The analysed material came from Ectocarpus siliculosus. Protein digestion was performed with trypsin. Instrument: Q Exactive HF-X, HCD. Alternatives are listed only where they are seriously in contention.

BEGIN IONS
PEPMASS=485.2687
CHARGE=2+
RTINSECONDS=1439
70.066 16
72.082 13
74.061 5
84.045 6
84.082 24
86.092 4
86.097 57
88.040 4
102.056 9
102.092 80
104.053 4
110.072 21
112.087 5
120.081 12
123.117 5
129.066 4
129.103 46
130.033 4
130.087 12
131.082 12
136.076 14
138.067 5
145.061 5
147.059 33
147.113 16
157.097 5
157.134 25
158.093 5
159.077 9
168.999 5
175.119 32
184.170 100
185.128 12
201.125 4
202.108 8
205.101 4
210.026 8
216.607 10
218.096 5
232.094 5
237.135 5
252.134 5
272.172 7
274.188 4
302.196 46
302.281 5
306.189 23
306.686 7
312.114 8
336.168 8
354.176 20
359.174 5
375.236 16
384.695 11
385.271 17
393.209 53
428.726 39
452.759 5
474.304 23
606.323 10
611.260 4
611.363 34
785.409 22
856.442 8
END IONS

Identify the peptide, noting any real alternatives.
1. IAC[Propionamide]HVTVR [0.90]

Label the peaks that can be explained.
175.119 = y1 +R | 274.188 = y2 +V | 375.236 = y3 +T | 474.304 = y4 +V | 611.363 = y5 +H | 306.189 = y5^2+ | 785.409 = y6 +C[Propionamide] | 393.209 = y6^2+ | 856.442 = y7 +A | 428.726 = y7^2+ | 185.128 = b2 +IA | 359.174 = b3 +C[Propionamide] | 158.093 = y1-NH3 | 384.695 = y6-NH3^2+ | 157.134 = a2 | 72.082 = imm(V) | 74.061 = imm(T) | 86.097 = imm(L/I) | 110.072 = imm(H) | 112.087 = imm(R-NH3)

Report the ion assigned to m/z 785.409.
m/z 785.409 represents y6, namely the last 6 residues (CHVTVR), charge 1+.